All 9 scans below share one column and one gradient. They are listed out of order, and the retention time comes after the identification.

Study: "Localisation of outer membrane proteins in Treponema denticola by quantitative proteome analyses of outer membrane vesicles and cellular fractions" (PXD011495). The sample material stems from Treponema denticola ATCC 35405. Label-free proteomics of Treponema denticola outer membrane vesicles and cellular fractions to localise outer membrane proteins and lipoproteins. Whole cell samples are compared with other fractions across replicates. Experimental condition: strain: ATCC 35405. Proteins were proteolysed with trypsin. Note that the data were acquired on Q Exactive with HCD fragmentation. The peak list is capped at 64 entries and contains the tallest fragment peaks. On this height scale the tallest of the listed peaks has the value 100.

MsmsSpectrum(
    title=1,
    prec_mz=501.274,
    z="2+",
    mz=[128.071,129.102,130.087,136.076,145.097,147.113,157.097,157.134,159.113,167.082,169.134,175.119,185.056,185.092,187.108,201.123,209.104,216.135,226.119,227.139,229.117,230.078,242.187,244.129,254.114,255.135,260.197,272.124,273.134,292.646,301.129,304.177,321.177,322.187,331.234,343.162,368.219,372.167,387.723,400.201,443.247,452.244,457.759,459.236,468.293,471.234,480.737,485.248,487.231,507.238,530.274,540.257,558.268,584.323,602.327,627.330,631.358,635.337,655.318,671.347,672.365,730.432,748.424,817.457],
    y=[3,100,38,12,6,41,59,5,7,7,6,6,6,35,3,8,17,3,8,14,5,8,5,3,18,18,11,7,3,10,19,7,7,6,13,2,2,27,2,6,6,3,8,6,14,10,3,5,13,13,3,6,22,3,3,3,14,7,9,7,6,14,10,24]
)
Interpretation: SPSVYHAIK
Confidence: near certain
Other contenders: none
Fragment annotation: 129.102: y1-18 | 130.087: y1-17 | 136.076: imm(Y) | 147.113: y1 | 157.097: a2 | 159.113: int. SV-28 | 167.082: b2-18 | 185.092: b2 | 187.108: int. SV | 209.104: int. HA | 242.187: y2-18 | 244.129: a3 | 254.114: b3-18 | 260.197: y2 | 272.124: b3 | 273.134: int. YH-28 | 301.129: int. YH | 322.187: int. HAI | 331.234: y3 | 372.167: int. YHA | 400.201: int. VYH | 457.759: y8^2 | 468.293: y4 | 471.234: int. VYHA | 485.248: int. YHAI | 487.231: int. SVYH | 631.358: y5 | 655.318: int. PSVYHA | 730.432: y6 | 817.457: y7
Elution time: 29.4 minutes

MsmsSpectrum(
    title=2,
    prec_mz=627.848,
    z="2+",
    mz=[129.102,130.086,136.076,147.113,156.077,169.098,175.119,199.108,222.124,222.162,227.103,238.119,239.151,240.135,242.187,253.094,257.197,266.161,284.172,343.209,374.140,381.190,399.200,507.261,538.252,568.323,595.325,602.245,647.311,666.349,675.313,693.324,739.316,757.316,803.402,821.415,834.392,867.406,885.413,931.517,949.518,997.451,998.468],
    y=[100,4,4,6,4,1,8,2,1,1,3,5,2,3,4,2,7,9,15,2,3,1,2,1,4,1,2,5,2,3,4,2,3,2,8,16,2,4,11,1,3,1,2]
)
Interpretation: IKKPEM[Oxidation]LDHK
Confidence: near certain
Other contenders: none
Fragment annotation: 129.102: y1-18 | 130.086: y1-17 | 147.113: y1 | 242.187: b2 | 266.161: y2-18 | 284.172: y2 | 381.190: y3-18 | 399.200: y3 | 507.261: y8^2 | 595.325: y5-64 | 821.415: y7-64 | 867.406: y7-18 | 885.413: y7 | 949.518: y8-64
Elution time: 21.5 minutes

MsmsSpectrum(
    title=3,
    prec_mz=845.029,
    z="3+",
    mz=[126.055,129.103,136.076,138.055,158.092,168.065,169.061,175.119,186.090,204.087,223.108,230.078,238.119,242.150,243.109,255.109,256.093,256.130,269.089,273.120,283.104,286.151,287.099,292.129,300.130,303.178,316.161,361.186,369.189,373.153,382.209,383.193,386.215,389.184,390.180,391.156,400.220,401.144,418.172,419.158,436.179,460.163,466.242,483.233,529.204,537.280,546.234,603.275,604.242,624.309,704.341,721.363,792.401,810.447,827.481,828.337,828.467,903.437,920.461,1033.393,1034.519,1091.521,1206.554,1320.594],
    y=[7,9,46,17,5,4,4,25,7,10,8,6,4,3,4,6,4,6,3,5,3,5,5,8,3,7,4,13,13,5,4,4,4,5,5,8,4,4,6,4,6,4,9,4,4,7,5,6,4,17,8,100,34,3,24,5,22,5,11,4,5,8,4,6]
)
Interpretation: QGSYQGGGNNSYNDGNQAPSAYQR
Confidence: near certain
Other contenders: none
Fragment annotation: 136.076: imm(Y) | 158.092: a2 | 169.061: b2-17 | 175.119: y1 | 186.090: b2 | 230.078: int. ND | 238.119: int. APS-18 | 243.109: int. NQ | 255.109: b3-18 | 256.093: b3-17 | 256.130: int. APS | 273.120: b3 | 286.151: y2-17 | 287.099: int. NDG | 292.129: int. YQ | 300.130: int. GNQ | 303.178: y2 | 361.186: y6^2 | 401.144: int. NDGN | 418.172: b4-18 | 419.158: b4-17 | 466.242: y3 | 537.280: y4 | 546.234: b5-18 | 604.242: b6-17 | 624.309: y5 | 704.341: y6-17 | 721.363: y6 | 792.401: y7 | 903.437: y8-17 | 920.461: y8 | 1033.393: b11-17 | 1091.521: y10 | 1206.554: y11 | 1320.594: y12
Elution time: 33.1 minutes

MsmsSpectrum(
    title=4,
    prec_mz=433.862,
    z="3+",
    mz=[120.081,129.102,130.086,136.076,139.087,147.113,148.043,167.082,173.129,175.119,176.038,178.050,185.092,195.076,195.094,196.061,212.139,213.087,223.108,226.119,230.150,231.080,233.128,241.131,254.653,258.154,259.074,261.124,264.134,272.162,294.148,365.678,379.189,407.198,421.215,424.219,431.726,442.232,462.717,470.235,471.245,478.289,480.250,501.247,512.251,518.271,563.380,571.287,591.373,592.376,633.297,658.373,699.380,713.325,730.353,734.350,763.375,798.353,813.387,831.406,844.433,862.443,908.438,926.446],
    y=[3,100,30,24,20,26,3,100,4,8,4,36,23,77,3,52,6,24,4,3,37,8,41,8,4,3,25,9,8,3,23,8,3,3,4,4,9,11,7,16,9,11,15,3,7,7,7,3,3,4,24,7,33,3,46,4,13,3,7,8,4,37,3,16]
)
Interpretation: EM[Oxidation]PYTRPDM[Oxidation]K
Confidence: near certain
Other contenders: none
Fragment annotation: 129.102: y1-18 | 130.086: y1-17 | 136.076: imm(Y) | 147.113: y1 | 213.087: b2-64 | 230.150: y2-64 | 259.074: b2-18 | 294.148: y2 | 442.232: y4-64 | 480.250: y8-64^2 | 512.251: y8^2 | 699.380: y6-64 | 730.353: b6-64 | 763.375: y6 | 862.443: y7-64 | 908.438: y7-18 | 926.446: y7
Elution time: 21.6 minutes

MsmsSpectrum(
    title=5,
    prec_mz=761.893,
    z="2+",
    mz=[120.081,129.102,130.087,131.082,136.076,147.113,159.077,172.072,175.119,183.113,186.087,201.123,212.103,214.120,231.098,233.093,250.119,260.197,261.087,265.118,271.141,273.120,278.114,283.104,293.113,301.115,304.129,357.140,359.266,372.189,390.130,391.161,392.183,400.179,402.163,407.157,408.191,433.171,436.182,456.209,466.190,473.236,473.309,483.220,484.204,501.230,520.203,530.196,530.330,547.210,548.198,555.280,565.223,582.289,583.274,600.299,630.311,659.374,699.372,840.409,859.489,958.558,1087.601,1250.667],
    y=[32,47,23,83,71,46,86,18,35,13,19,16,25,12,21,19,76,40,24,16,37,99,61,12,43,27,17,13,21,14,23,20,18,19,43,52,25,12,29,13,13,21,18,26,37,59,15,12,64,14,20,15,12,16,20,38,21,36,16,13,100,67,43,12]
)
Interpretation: SANYEVVTEGNVIK
Confidence: near certain
Other contenders: none
Fragment annotation: 129.102: y1-18 | 130.087: y1-17 | 131.082: a2 | 136.076: imm(Y) | 147.113: y1 | 159.077: b2 | 172.072: int. GN | 183.113: int. VT-18 | 186.087: int. AN | 201.123: int. VT | 214.120: int. NV | 231.098: int. TE | 250.119: int. NY-28 | 260.197: y2 | 265.118: int. YE-28 | 271.141: int. GNV | 273.120: b3 | 278.114: int. NY | 283.104: int. EGN-18 | 293.113: int. YE | 301.115: int. EGN | 359.266: y3 | 392.183: int. YEV | 402.163: int. TEGN | 407.157: int. NYE | 408.191: a4 | 436.182: b4 | 473.309: y4 | 530.330: y5 | 547.210: b5-18 | 548.198: b5-17 | 565.223: b5 | 659.374: y6 | 859.489: y8 | 958.558: y9 | 1087.601: y10 | 1250.667: y11
Elution time: 54.2 minutes

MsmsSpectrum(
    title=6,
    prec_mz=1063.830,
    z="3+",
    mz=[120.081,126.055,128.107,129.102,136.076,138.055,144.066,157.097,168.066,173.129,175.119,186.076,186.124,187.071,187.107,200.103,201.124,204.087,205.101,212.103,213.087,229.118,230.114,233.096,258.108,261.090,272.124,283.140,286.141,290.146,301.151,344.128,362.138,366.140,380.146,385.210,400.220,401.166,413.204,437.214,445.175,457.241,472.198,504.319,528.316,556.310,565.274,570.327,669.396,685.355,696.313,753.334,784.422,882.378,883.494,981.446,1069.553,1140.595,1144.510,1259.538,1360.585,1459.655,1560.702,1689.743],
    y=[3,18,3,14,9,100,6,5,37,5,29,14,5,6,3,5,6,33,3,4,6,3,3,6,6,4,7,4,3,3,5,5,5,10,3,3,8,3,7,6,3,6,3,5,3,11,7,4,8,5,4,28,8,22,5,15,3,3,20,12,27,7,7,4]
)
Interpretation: VGKDGVIDVGEAQTMETVTDYVEGMQFDR
Confidence: near certain
Other contenders: none
Fragment annotation: 120.081: imm(F) | 129.102: a2 | 136.076: imm(Y) | 157.097: b2 | 173.129: int. TV-28 | 175.119: y1 | 186.124: int. GK | 187.071: int. GE | 200.103: int. AQ | 201.124: int. TV | 205.101: int. TM-28 | 212.103: int. QT-18 | 229.118: int. ID | 230.114: int. QT | 233.096: int. TM | 258.108: int. GEA | 261.090: int. ME | 272.124: int. DGV | 283.140: y4^2 | 286.141: int. VGE | 290.146: y2 | 301.151: int. GKD | 344.128: int. TME-18 | 362.138: int. TME | 380.146: int. TDY | 385.210: int. DGVI | 400.220: b4 | 401.166: int. DVGE | 437.214: y3 | 457.241: b5 | 528.316: a6 | 556.310: b6 | 565.274: y4 | 669.396: b7 | 685.355: b14^2 | 696.313: y5 | 753.334: y6 | 784.422: b8 | 882.378: y7 | 883.494: b9 | 981.446: y8 | 1069.553: b11 | 1140.595: b12 | 1144.510: y9 | 1259.538: y10 | 1360.585: y11 | 1459.655: y12 | 1560.702: y13 | 1689.743: y14
Elution time: 78.7 minutes

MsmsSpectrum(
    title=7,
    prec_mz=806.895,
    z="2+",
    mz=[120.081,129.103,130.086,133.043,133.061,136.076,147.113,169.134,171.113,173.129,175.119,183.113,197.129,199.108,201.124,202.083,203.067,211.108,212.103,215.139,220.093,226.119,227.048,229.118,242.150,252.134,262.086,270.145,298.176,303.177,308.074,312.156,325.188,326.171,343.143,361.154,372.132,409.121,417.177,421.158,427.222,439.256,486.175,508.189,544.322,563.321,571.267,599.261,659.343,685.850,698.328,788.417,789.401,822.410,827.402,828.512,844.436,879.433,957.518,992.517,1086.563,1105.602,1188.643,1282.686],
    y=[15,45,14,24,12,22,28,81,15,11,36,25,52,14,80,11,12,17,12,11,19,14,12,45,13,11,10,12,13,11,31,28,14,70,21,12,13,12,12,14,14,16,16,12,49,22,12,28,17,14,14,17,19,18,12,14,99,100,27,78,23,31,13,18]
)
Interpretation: VTC[Carbamidomethyl]M[Oxidation]ILGYDIQAGR
Confidence: near certain
Other contenders: none
Fragment annotation: 133.043: imm(C(cam)) | 136.076: imm(Y) | 173.129: a2 | 175.119: y1 | 183.113: b2-18 | 201.124: b2 | 303.177: y3 | 343.143: b3-18 | 361.154: b3 | 409.121: int. TC[Carbamidomethyl]M[Oxidation] | 421.158: int. C[Carbamidomethyl]M[Oxidation]I | 508.189: b4 | 544.322: y5 | 659.343: y6 | 698.328: y12-17^2 | 822.410: y7 | 879.433: y8 | 992.517: y9 | 1105.602: y10 | 1188.643: y11-64
Elution time: 66.8 minutes

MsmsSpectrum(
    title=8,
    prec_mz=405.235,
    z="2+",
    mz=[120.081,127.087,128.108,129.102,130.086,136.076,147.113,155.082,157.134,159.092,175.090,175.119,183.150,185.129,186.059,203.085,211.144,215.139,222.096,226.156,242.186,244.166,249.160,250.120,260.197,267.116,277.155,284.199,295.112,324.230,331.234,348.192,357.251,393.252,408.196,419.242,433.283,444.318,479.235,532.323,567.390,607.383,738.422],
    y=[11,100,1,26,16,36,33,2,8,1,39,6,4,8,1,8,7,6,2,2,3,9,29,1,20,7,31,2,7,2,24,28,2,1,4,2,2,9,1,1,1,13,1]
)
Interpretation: AMYIALK
Confidence: near certain
Other contenders: none
Fragment annotation: 129.102: y1-18 | 130.086: y1-17 | 136.076: imm(Y) | 147.113: y1 | 175.090: a2 | 203.085: b2 | 242.186: y2-18 | 260.197: y2 | 331.234: y3 | 348.192: int. YIA | 408.196: int. MYI | 444.318: y4 | 479.235: b4 | 607.383: y5 | 738.422: y6
Elution time: 53.0 minutes

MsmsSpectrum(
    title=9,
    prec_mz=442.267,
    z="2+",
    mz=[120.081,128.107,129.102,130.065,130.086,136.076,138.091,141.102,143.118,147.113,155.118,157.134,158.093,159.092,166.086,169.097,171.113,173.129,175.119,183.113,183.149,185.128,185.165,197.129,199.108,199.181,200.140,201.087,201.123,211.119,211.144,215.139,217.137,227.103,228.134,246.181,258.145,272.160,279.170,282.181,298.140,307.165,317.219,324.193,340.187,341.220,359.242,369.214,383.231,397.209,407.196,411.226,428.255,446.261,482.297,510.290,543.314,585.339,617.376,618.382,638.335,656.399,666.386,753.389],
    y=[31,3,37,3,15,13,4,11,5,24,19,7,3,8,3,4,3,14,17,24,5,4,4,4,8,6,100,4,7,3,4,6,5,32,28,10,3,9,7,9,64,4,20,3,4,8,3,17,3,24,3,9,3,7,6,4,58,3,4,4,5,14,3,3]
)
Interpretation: NLIPEAVK
Confidence: near certain
Other contenders: none
Fragment annotation: 129.102: y1-18 | 130.086: y1-17 | 147.113: y1 | 200.140: a2 | 228.134: b2 | 246.181: y2 | 272.160: y5^2 | 298.140: int. PEA | 317.219: y3 | 324.193: b3-17 | 340.187: int. IPE | 341.220: b3 | 397.209: int. PEAV | 411.226: int. IPEA | 428.255: y4-18 | 446.261: y4 | 543.314: y5 | 656.399: y6
Elution time: 49.7 minutes